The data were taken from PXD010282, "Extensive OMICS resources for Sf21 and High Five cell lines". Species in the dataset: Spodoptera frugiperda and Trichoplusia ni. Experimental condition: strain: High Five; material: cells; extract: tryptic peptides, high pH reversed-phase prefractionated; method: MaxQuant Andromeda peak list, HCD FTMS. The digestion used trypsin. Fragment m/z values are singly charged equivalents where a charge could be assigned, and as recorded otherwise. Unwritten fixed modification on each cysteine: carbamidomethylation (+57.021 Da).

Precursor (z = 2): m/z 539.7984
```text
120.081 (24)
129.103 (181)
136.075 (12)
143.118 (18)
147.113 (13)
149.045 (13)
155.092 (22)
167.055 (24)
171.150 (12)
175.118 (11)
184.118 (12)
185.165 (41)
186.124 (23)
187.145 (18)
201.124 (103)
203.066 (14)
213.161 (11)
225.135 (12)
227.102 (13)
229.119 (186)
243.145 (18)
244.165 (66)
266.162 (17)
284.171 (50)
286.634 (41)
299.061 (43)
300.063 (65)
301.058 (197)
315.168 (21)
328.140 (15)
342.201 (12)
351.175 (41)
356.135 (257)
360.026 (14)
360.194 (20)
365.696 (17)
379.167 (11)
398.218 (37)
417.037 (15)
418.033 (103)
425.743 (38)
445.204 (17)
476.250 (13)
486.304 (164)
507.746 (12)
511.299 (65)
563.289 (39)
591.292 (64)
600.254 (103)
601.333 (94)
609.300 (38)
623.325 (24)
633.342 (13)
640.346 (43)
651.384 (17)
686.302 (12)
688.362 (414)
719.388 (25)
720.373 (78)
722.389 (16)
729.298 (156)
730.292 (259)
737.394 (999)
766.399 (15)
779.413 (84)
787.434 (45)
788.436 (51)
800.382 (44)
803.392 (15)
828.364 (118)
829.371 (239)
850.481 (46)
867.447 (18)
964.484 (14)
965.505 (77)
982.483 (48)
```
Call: LDIPELNHK
Conf.: firm
Lower-ranked matches: none close
Monoisotopic mass: 1077.5819 Da
Share of listed intensity explained: 38%
Bond coverage: 8 of 8
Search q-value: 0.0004
Protein match: ATP-citrate synthase (LOC113505697, A0A7E5WTZ2)
Protein's organism: Trichoplusia ni
Fragment ions:
  737.39 y6
  229.12 b2
  129.10 y1-H2O
  201.12 a2
  720.37 y6-NH3
  965.51 y8
  511.30 y4
  591.29 PELNH internal
  284.17 y2
  850.48 y7
  640.35 y5
  425.74 y7^2+
  398.22 y3
  719.39 y6-H2O
  360.19 y6-H2O^2+
  266.16 y2-H2O
  147.11 y1
  342.20 b3